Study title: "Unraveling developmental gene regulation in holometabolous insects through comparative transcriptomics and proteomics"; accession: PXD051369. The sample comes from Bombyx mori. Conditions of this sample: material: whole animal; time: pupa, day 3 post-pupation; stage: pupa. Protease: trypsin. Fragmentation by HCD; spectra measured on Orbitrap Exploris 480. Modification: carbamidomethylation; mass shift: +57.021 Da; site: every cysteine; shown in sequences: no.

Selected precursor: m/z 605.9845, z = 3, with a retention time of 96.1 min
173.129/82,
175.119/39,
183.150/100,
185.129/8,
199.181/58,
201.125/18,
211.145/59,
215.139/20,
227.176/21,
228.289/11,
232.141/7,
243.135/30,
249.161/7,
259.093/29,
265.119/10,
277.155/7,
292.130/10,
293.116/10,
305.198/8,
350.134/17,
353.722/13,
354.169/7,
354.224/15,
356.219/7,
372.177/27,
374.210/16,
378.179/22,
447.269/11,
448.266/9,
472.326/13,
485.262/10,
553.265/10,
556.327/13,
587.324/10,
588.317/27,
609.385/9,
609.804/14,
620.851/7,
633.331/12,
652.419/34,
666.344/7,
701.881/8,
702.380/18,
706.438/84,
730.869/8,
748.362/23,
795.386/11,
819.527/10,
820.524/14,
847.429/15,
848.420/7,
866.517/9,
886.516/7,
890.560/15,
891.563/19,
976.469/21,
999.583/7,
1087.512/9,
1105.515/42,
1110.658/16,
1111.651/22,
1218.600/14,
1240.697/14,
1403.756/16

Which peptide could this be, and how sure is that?
ILEELIEEVDADKSGR
Assignment confidence: high

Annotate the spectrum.
y1: 175.119
a2: 199.181
b2: 227.176
y2: 232.141
internal-LEE-H2O: 354.169
b3: 356.219
internal-LEE: 372.177
y4: 447.269
b4: 485.262
y10++: 553.265
y11++: 609.804
y6: 633.331
y12++: 666.344
y13++: 730.869
y7: 748.362
y14++: 795.386
y8: 847.429
y9: 976.469
y10-H2O: 1087.512
y10: 1105.515
y11: 1218.600